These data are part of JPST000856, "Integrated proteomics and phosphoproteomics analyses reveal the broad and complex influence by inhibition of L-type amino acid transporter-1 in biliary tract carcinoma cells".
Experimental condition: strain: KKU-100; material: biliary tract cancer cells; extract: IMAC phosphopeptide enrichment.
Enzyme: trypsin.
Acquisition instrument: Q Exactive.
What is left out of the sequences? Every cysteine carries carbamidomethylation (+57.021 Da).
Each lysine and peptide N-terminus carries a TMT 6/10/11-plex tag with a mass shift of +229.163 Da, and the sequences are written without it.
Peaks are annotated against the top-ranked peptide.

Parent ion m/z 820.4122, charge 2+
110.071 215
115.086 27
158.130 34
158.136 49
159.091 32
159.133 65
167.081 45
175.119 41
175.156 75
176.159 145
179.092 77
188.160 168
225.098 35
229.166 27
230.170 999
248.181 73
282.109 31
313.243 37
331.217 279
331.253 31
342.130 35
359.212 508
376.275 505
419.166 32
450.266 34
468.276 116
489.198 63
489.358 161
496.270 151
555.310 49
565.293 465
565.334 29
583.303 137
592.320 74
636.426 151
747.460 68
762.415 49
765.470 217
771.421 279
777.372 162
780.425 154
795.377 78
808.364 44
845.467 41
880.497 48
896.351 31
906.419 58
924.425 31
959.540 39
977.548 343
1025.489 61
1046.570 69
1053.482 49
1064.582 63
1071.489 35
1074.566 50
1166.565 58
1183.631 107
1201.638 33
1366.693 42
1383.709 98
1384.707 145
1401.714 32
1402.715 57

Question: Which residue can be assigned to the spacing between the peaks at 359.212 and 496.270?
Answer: With a residue mass of 137.059, histidine (H) matches the gap of 137.058.

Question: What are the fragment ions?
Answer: Imm-H = 110.071, tag ion = 230.170, a1 = 331.217, internal PDE = 342.130, b1 = 359.212, y1 = 376.275, a2 = 468.276, internal PDEF = 489.198, y2 = 489.358, b2 = 496.270, b3-H3PO4 = 565.293, y8-H3PO4++ = 592.320, y3 = 636.426, y4-H2O = 747.460, y4 = 765.470, p-H3PO4++ = 771.421, b5-H3PO4 = 777.372, y5 = 880.497, b6-H3PO4 = 906.419, y6-H2O = 959.540, y6 = 977.548, y7-H3PO4 = 1046.570, b7-H3PO4 = 1053.482, b8-H3PO4 = 1166.565, y8-H3PO4 = 1183.631

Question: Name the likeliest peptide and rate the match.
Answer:
1. EHS[+79.9663]PDEFIK - 99%

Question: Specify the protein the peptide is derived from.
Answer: N-myc-interactor (NMI, Q13287), residues 14 to 22.

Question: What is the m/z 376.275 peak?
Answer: m/z: 376.275 | Ion: y1 | Description: the last residue (K), charge 1+

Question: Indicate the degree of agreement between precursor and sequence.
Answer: The theoretical value, m/z 820.4103, yields a relative error of +2.3 ppm.

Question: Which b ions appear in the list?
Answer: b1 and b2.